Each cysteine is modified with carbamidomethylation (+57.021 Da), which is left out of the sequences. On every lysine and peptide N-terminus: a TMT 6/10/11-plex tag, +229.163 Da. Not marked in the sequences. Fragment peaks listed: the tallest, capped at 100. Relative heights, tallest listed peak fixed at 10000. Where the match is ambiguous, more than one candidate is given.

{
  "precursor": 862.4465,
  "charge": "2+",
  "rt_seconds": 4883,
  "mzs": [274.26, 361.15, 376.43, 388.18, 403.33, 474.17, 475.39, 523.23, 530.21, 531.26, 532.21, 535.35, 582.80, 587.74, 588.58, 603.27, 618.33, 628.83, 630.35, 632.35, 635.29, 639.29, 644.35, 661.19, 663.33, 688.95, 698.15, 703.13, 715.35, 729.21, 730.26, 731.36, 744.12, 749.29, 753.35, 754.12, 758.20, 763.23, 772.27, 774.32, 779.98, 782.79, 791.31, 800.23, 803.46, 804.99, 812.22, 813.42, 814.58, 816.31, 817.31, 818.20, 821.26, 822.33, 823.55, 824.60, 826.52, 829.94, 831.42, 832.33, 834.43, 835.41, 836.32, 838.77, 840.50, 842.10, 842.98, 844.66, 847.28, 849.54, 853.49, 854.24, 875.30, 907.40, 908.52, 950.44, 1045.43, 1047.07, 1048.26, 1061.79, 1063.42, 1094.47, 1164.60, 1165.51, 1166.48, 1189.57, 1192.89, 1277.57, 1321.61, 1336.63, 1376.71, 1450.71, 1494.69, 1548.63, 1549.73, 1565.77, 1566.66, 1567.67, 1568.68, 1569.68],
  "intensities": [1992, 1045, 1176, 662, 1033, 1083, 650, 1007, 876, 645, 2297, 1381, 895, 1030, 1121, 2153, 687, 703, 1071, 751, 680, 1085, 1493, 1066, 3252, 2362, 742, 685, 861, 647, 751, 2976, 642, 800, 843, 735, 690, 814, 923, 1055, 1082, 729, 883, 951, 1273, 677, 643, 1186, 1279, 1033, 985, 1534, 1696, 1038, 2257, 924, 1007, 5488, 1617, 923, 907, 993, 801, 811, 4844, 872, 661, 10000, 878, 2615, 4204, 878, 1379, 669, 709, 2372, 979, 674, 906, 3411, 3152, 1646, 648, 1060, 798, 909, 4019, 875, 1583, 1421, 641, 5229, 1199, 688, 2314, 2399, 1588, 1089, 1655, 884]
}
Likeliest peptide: GTFQWTIEEEVR (high)
Modifications: only the fixed ones; Chemical formula: C75[13C]4H119N18[15N]O24; Theoretical neutral mass: 1722.8780 Da; Precursor mass error: +0.3 ppm; Explained intensity: 28%; Bond coverage: 10 of 11; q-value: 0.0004; Source protein: Macrophage mannose receptor 1 (MRC1, P22897); Neutral mass: 1722.878 Da
Peak assignments: [(274.26, "y2"), (403.33, "y3"), (532.21, "y4"), (661.19, "y5"), (774.32, "y6"), (875.30, "y7"), (1189.57, "y9"), (1336.63, "y10"), (388.18, "b2"), (535.35, "b3"), (663.33, "b4"), (849.54, "b5"), (950.44, "b6"), (1063.42, "b7"), (1321.61, "b9"), (1450.71, "b10"), (1549.73, "b11"), (831.42, "b5-H2O"), (635.29, "a4"), (1164.60, "a8"), (853.49, "precursor-H2O++")]

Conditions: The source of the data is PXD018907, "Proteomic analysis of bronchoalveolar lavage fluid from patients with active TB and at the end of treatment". The sample was taken from Homo sapiens. The enzyme used for digestion was trypsin. Mass spectrometer Orbitrap Fusion Lumos, fragmentation CID. Fragment masses are of low resolution, good to about 0.5 m/z.